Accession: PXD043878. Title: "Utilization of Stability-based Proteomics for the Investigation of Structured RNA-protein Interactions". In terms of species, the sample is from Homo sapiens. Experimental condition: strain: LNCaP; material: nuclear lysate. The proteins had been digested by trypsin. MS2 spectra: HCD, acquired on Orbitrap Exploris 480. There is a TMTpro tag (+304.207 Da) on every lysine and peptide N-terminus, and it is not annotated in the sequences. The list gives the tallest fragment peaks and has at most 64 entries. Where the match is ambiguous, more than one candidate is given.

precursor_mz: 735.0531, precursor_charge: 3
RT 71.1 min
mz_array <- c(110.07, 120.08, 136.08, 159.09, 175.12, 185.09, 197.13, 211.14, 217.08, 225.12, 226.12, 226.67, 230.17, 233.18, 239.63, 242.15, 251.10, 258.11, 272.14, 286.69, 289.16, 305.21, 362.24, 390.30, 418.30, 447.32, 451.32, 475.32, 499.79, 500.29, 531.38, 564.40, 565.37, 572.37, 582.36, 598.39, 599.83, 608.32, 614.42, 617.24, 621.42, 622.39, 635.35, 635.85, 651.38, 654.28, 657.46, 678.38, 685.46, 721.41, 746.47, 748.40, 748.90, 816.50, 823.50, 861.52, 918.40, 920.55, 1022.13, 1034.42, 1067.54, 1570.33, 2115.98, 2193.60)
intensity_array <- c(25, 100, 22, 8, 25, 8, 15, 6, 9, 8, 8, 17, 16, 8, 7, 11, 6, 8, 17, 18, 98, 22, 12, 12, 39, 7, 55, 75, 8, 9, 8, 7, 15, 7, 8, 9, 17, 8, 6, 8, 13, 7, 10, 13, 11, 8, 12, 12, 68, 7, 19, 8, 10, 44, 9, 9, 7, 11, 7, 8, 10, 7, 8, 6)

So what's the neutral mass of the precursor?
It comes to 2202.137 Da, via (m/z − 1.00728) × 3.

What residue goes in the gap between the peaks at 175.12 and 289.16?
Between the peaks lies a gap of 114.04, matching asparagine (N), for which the residue mass is 114.04.

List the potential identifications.
1. GLPLMIQIDTYSYN[Deamidated]NR | 98%

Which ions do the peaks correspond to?
immonium Y 136.08
y1 175.12
y2-NH3 272.14
y2 289.16
intact tag 305.21
b1 362.24
a2 447.32
b2 475.32
b3 572.37
y5 654.28
a4 657.46
b4 685.46
b5 816.50
y7 918.40

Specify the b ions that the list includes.
b1, b2, b3, b4 and b5.

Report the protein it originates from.
Grainyhead-like protein 2 homolog (GRHL2, Q6ISB3), residues 386 to 401.

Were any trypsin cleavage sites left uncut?
Zero.

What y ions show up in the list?
y1, y2, y5 and y7.